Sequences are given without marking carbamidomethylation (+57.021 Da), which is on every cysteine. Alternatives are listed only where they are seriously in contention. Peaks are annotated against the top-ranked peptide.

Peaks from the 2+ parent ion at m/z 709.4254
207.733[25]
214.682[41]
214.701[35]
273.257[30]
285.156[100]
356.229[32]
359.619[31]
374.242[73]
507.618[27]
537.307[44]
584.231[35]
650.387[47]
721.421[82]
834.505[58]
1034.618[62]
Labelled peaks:
374.242,y3
537.307,y4
650.387,y5
721.421,y6
834.505,y7
1034.618,y9
285.156,b3
356.229,y3-H2O
Assignment: VANVSLLALYK(ac)GK
Certainty: 0.90
Alternative assignments: VANVSLLALYKGK(ac) [0.05]
Localization is not certain.
Mods: acetylation on K11
Molecular formula: C66H112N16O18
Theoretical neutral mass: 1416.8341 Da
Precursor mass error: +1.5 ppm
Species: Homo sapiens

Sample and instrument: Organism(s): Homo sapiens. Experimental condition: strain: HepG2; material: cells; health: hepatoblastoma; genotype: wild type; extract: lysine acetylation peptide enrichment (pan anti-Kac). Proteins were digested with trypsin. MS2 spectra: HCD, acquired on Q Exactive HF.